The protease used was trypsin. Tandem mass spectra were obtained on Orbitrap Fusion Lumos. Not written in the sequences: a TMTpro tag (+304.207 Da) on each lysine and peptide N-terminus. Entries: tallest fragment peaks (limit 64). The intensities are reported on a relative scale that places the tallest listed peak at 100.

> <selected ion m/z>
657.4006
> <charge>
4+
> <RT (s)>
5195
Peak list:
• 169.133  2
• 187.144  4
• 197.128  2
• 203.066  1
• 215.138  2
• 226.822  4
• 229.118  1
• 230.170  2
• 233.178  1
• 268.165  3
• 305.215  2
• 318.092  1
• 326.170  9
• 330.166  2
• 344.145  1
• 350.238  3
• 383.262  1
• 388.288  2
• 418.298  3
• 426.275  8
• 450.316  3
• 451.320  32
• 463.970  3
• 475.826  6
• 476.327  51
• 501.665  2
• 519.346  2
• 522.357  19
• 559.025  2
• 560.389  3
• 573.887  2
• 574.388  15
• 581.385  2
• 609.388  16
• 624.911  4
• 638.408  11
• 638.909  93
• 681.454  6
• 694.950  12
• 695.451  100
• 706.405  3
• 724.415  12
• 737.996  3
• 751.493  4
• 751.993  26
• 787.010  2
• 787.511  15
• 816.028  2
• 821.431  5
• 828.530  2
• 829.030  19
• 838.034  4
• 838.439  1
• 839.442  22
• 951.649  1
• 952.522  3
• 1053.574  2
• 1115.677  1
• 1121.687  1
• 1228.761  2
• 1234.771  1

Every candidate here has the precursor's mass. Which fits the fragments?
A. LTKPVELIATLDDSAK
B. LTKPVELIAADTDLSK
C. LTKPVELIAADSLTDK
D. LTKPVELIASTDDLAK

The answer is A, LTKPVELIATLDDSAK. Matched b and y fragment ions: 17 for A, 11 for B, 11 for C and 12 for D.

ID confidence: 99%
Labelled peaks: 451.320 -> y1, 522.357 -> y2, 609.388 -> y3, 724.415 -> y4, 839.442 -> y5, 952.522 -> y6, 1053.574 -> y7, 418.298 -> b1, 519.346 -> b2, 951.649 -> b3, 476.327 -> b3^2, 574.388 -> b5^2, 638.909 -> b6^2, 695.451 -> b7^2, 751.993 -> b8^2, 787.511 -> b9^2, 838.034 -> b10^2, 706.405 -> y4-H2O, 821.431 -> y5-H2O, 829.030 -> b10-H2O^2, 169.133 -> PV-CO internal, 187.144 -> TL-CO internal, 197.128 -> PV internal, 203.066 -> DS internal, 215.138 -> TL internal, 229.118 -> VE internal, 318.092 -> DDS internal, 326.170 -> PVE internal, 330.166 -> TLD internal, 344.145 -> LDD internal, 305.215 -> whole tag